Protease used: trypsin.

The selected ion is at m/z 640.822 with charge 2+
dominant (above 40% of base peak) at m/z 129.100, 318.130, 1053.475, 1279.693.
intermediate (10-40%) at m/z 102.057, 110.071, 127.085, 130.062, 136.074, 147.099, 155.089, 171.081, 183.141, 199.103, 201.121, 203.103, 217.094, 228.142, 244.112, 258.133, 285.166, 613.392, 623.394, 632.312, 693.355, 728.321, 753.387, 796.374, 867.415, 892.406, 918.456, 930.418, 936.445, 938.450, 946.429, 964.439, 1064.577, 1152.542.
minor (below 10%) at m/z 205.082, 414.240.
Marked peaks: 102.057: E immonium, 136.074: Y immonium, 414.240: b4, 632.312: p-NH3++, 796.374: y6, 867.415: y7, 892.406: b8, 938.450: y8, 1053.475: y9, 1152.542: y10
Peptide: KVDAAYEDLEK, probability 99%
Modified residues: none
Formula: C56H89N13O21
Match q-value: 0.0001
Precursor neutral mass: 1279.629 Da
Order not shown by the fragments: Y6-D8, L9-K11